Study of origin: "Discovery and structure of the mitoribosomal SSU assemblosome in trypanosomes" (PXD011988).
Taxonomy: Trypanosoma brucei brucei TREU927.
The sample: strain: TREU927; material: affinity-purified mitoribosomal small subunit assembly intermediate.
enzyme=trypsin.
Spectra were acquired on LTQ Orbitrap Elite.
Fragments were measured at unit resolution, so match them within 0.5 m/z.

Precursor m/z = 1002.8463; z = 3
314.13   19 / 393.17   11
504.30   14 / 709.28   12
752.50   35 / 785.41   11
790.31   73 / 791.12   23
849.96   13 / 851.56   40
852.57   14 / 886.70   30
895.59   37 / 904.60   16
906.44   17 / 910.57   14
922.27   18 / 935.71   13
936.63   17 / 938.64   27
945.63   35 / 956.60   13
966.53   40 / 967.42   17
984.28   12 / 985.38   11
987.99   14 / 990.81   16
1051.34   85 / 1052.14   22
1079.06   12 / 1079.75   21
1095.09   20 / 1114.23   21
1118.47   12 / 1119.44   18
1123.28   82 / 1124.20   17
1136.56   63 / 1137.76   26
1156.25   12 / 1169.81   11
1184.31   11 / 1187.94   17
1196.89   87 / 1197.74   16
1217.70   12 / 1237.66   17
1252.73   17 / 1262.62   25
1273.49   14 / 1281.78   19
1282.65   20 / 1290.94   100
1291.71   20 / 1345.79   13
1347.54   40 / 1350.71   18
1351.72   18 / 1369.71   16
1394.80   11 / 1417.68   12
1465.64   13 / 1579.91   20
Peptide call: GQQIGMFGSPDVKPVDLTGLDVTFDTIR
Conf.: high
Next best: n/a
Modifications: none | Mass error: +0.1 ppm | Backbone bonds with an ion: 16 of 27 | Source protein: Mitochondrial ATP-dependent zinc metallopeptidase, putative (Tb10.6k15.3030, Q38AK2) | Position in protein: 162-189 | Taxon: Trypanosoma brucei | Observed mass: 3005.517 Da
Annotated peaks: b3 at 314.13 | y4 at 504.30 | y6 at 752.50 | y7 at 851.56 | y7 isotope at 852.57 | y16-H2O 2+ at 886.70 | y16 2+ at 895.59 | b9 at 906.44 | y8 at 966.53 | y8 isotope at 967.42 | y19 2+ at 1051.34 | y9 at 1079.75 | y21-H2O 2+ at 1114.23 | y21 2+ at 1123.28 | y10 at 1136.56 | b23-H2O 2+ at 1169.81 | y22 2+ at 1196.89 | b12 at 1217.70 | y11 at 1237.66 | y23 2+ at 1262.62 | y24-H2O 2+ at 1281.78 | y24 2+ at 1290.94 | b13 at 1345.79 | y25 2+ at 1347.54 | y12 at 1350.71 | y12 isotope at 1351.72